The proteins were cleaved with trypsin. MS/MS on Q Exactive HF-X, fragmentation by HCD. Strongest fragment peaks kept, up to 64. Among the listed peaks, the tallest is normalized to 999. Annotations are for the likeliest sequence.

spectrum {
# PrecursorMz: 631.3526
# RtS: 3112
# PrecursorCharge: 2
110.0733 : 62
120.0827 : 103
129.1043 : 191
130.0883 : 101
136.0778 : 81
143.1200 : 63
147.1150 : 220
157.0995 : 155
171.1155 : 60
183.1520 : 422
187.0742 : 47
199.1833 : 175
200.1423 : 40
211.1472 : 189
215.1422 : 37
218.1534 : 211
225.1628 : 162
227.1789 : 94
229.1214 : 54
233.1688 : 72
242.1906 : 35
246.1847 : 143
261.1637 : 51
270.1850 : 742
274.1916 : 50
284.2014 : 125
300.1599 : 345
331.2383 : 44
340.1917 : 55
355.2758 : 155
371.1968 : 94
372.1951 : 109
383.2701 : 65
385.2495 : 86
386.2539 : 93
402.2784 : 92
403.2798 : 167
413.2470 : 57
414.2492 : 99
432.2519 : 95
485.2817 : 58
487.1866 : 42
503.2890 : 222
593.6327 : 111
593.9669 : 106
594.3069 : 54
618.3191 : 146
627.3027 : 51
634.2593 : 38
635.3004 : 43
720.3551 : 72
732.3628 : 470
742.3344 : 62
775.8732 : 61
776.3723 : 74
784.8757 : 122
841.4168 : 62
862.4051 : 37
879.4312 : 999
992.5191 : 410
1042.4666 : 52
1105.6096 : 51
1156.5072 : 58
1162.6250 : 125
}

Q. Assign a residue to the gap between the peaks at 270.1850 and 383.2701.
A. It works out to 113.0851, which fits leucine or isoleucine (L/I) (residue mass 113.0841).

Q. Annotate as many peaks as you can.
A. 147.1150 y1 +K | 246.1847 y2 +V | 432.2519 y4 +GE | 503.2890 y5 +A | 618.3191 y6 +D | 732.3628 y7 +N | 879.4312 y8 +F | 992.5191 y9 +L | 1105.6096 y10 +L | 1162.6250 y11 +G | 157.0995 b2 +VG | 270.1850 b3 +L | 383.2701 b4 +L | 130.0883 y1-NH3 | 485.2817 y5-H2O | 862.4051 y8-NH3 | 129.1043 a2 | 242.1906 a3 | 355.2758 a4 | 143.1200 int(GL-CO) | 171.1155 int(GL) | 187.0742 int(DA) | 199.1833 int(LL-CO) | 227.1789 int(LL) | 229.1214 int(EV) | 233.1688 int(LF-CO) | 261.1637 int(LF) | 284.2014 int(GLL) | 120.0827 F immonium

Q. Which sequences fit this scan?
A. VGLLFNDAGEVK
Certainty: firm, 99%

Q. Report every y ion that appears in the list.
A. y1, y2, y4, y5, y6, y7, y8, y9, y10 and y11.

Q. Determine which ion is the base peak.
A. m/z 879.4312 is y8: the last 8 residues (FNDAGEVK), charge 1+.

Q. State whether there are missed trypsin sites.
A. The peptide contains none.

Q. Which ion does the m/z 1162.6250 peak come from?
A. m/z 1162.6250 is y11: the last 11 residues (GLLFNDAGEVK), charge 1+.